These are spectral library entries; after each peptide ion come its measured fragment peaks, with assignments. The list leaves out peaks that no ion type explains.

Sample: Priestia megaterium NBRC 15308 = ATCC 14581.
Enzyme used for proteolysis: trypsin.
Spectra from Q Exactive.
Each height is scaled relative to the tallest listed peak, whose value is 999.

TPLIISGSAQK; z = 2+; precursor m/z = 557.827
> 84.045=127 [immonium Q-NH3]
> 84.081=464 [immonium K-NH3]
> 86.097=999 [immonium L/I]
> 101.071=198 [immonium Q]
> 129.102=354 [y1-H2O+]
> 130.086=234 [y1-NH3+]
> 147.113=181 [y1+]
> 171.112=364 [a2+]
> 199.107=193 [b2+]
> 258.144=142 [y2-NH3+]
> 294.179=83 [b3-H2O+]
> 312.191=374 [b3+]
> 324.229=77 [internal PLI]
> 577.293=90 [y6+]
> 690.372=210 [y7+]
Estimated probability: 0.99

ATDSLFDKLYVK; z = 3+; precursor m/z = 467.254
> 120.081=670 [immonium F]
> 129.102=920 [y1-H2O+]
> 130.086=664 [y1-NH3+]
> 136.076=365 [immonium Y]
> 145.097=999 [a2+]
> 147.113=853 [y1+]
> 155.081=147 [b2-H2O+]
> 173.092=405 [b2+]
> 246.180=225 [y2+]
> 286.102=150 [internal TDS-H2O]
> 298.140=280 [internal DSL-H2O]
> 304.113=94 [internal TDS]
> 316.150=67 [internal DSL]
> 383.228=50 [y6++]
> 391.196=84 [internal FDK]
> 409.245=266 [y3+]
> 504.281=106 [internal LFDK]
> 522.329=155 [y4+]
> 650.424=239 [y5+]
> 765.449=191 [y6+]
> 912.514=251 [y7+]
Estimated probability: 0.99